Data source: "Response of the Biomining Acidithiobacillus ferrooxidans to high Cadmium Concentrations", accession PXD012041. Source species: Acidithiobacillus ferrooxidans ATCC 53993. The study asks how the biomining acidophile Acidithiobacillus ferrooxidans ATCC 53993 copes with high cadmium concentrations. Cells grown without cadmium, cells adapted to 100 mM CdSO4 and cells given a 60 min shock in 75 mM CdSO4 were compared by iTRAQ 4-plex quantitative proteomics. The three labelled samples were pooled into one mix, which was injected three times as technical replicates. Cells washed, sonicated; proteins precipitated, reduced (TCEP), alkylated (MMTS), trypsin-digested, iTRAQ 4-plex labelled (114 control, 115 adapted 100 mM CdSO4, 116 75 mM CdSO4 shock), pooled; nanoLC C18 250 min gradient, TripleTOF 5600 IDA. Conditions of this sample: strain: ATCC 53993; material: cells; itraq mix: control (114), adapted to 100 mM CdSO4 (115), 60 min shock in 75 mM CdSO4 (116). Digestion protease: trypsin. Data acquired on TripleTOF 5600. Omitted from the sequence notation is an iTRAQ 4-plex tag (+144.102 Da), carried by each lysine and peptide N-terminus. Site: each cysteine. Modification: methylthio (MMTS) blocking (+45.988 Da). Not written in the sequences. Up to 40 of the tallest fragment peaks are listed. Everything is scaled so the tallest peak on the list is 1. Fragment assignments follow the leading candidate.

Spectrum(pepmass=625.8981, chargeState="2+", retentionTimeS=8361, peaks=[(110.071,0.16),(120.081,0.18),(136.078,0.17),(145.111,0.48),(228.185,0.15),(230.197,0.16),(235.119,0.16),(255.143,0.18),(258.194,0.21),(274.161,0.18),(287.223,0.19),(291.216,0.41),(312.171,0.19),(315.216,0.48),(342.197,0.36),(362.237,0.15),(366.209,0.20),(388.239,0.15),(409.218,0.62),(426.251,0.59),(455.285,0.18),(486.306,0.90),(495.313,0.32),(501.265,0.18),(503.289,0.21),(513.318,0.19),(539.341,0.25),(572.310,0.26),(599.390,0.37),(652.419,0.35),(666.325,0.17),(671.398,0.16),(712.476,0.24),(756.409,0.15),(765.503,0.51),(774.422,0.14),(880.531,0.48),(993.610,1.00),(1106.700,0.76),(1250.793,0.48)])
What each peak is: {"y9": 993.610, "b3": 486.306, "y4-NH3": 409.218, "y4": 426.251, "y7": 765.503, "y8": 880.531, "cleaved tag": 145.111, "b4": 599.390, "y6": 652.419, "b5": 712.476, "b1": 258.194, "y3-NH3": 312.171, "y2-NH3": 255.143, "internal-LDIL": 455.285, "a1": 230.197}
Rank 1: ILDILIPGPR (50%); else IIDILIPGPR (50%)
Leucine and isoleucine cannot be told apart here.
Measured neutral mass: 1249.782 Da